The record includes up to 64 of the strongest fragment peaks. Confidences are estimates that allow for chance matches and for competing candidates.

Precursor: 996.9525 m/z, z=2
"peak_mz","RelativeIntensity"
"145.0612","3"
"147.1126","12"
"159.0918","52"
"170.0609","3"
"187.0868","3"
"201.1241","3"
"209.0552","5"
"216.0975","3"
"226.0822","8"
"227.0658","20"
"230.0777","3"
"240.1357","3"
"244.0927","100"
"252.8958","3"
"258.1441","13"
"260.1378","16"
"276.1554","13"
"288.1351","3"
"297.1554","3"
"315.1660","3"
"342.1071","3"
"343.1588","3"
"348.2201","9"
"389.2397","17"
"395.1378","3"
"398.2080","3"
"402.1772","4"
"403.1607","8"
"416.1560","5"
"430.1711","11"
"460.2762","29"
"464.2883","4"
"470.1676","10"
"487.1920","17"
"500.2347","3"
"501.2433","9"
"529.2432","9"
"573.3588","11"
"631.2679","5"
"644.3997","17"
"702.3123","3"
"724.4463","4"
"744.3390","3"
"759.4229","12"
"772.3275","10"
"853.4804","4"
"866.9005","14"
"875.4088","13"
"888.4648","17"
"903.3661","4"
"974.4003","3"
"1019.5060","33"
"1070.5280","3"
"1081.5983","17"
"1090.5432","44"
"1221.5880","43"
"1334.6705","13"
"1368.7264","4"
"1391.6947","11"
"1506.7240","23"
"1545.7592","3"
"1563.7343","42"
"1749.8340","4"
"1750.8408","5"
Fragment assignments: 147.1126 y1+ | 276.1554 y2+ | 389.2397 y3+ | 460.2762 y4+ | 573.3588 y5+ | 644.3997 y6+ | 759.4229 y7+ | 888.4648 y8+ | 1019.5060 y9+ | 1090.5432 y10+ | 1221.5880 y11+ | 1334.6705 y12+ | 1391.6947 y13+ | 1506.7240 y14+ | 1563.7343 y15+ | 1749.8340 y16+ | 875.4088 y16++ | 244.0927 b2+ | 430.1711 b3+ | 487.1920 b4+ | 772.3275 b7+ | 903.3661 b8+ | 974.4003 b9+ | 258.1441 y2-H2O+ | 866.9005 y16-NH3++ | 226.0822 b2-H2O+ | 227.0658 b2-NH3+ | 470.1676 b4-NH3+ | 216.0975 a2+ | 402.1772 a3+ | 230.0777 internal GN[+0.9840]G | 343.1588 internal GN[+0.9840]GL | 416.1560 internal WGN[+0.9840]G | 159.0918 immonium W | 1750.8408 y16+ iso1
Likeliest peptide: DQWGN[+0.9840]GLMAMEDALALEK
Confidence in the match: near certain
Mods: deamidation on N5; Formula: C85H133N21O30S2; Theoretical neutral mass: 1991.8969 Da; Cleavages seen: 16 of 17; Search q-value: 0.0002; Organism: Nematostella vectensis; Order taken from the database: D1-Q2

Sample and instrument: Biological source: Nematostella vectensis. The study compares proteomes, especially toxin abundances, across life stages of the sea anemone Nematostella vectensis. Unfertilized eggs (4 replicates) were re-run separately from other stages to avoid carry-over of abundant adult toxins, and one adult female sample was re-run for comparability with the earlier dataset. The protein sample was treated with trypsin for digestion. Acquisition: HCD on Q Exactive.